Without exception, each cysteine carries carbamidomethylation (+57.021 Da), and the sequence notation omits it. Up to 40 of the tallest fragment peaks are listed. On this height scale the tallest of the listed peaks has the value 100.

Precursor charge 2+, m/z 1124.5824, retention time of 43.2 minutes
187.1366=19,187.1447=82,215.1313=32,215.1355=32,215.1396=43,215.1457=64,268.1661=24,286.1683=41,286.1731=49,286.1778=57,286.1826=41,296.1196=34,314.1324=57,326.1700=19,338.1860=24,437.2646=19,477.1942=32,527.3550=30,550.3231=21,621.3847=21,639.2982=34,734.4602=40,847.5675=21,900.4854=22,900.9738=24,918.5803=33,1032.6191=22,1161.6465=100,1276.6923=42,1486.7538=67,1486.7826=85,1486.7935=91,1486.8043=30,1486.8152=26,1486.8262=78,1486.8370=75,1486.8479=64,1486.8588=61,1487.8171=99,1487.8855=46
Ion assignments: 338.1860 y2+, 734.4602 y6+, 918.5803 y8+, 1032.6191 y9+, 1161.6465 y10+, 1276.6923 y11+, 1486.8262 y13+, 900.4854 y16++, 215.1396 b2+, 286.1778 b3+, 268.1661 b3-H2O+, 187.1447 a2+, 326.1700 int(DPL), 639.2982 int(PTDPLD)
Suggested sequence: TLAYPTDPLDENAIIALVYR (very strong)
Modified residues: none; Cleavages seen: 10 of 19; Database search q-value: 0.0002; Order not fixed by the main ion series: T1-L2, P5-D7, P8-L9, A13-I14, I15-V18, Y19-R20

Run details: Sample conditions: organism: Helicobacter pylori. Digested with trypsin.